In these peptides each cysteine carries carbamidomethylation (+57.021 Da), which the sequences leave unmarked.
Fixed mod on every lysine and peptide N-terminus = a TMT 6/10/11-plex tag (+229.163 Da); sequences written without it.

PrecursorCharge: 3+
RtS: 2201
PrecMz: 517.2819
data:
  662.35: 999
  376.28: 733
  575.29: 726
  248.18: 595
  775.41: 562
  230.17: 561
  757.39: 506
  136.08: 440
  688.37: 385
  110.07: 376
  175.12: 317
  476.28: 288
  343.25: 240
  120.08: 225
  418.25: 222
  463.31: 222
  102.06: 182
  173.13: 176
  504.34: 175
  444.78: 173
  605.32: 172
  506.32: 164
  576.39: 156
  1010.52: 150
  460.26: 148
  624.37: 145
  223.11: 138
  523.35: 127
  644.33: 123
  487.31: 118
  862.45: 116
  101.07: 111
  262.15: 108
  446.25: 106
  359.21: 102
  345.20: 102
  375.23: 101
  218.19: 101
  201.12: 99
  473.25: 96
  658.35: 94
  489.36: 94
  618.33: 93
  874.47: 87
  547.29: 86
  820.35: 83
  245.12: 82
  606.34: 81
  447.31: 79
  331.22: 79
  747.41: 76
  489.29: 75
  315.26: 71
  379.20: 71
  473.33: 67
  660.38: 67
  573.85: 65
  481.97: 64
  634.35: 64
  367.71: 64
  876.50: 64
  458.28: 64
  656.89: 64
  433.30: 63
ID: DTELSLGETISR
Confidence: 0.99
Elemental formula: C62[13C]4H113N16[15N]O25 | Monoisotopic mass: 1548.8198 Da | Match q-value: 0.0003 | Protein: Nesprin-2 (Syne2, A0A8I5ZNW6) | Measured neutral mass: 1548.824 Da | Order taken from the database: none
Assignments:
ion	m/z
y1	175.12
y2	262.15
y3	375.23
y4	476.28
y5	605.32
y6	662.35
y8	862.45
b1	345.20
b2	446.25
b3	575.29
b4	688.37
b5	775.41
y2-NH3	245.12
y4-H2O	458.28
y6-H2O	644.33
b5-H2O	757.39
a2	418.25
a3	547.29
a4	660.38
a5	747.41
internal-LS-CO	173.13
internal-LS	201.12
Imm-E	102.06
whole tag	230.17

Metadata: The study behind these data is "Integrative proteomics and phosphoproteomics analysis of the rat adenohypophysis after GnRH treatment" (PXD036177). The sample was taken from Rattus norvegicus. Sample details: material: adenohypophysis; multiplexed conditions: negative control and GnRH (gonadorelin) treated. Enzymatic digestion was performed using trypsin. Mass spectrometer: Q Exactive HF. Fragmentation method: HCD.